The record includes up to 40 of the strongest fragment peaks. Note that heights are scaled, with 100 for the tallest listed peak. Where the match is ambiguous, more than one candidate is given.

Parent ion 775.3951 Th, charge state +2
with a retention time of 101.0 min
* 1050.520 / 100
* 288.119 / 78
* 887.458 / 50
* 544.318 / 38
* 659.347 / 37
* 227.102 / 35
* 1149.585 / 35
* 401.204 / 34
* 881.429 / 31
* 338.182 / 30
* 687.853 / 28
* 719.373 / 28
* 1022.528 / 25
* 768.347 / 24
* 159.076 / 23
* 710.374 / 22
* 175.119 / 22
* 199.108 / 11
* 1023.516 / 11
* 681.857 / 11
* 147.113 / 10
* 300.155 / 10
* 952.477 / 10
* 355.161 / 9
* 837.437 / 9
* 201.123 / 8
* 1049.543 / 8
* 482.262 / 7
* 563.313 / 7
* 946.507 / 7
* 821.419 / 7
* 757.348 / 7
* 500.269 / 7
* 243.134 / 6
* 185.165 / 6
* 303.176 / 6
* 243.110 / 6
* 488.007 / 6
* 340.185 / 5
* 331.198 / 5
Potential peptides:
- TGELVYLN[Deamidated]DAAVQR (confidence 99%)
Formula: C67H108N18O24
Precursor mass error: -1.8 ppm
Bond coverage: 9 of 13
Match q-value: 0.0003
Neutral mass: 1548.776 Da
Interpreted peaks: 159.076 b2, 175.119 y1, 243.134 EL internal, 288.119 b3, 300.155 GEL internal, 303.176 y2, 401.204 b4, 482.262 b5-H2O, 500.269 b5, 544.318 y5, 659.347 y6, 687.853 y12-NH3^2, 757.348 y7-NH3, 887.458 y8, 1050.520 y9, 1149.585 y10

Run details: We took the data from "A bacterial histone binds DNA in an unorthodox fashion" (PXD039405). The sample: organism: Bdellovibrio bacteriovorus; material: cells; extract: whole cell extract; method: Q Exactive, HCD, 120 min gradient. The digestion used trypsin. Fragmentation: HCD.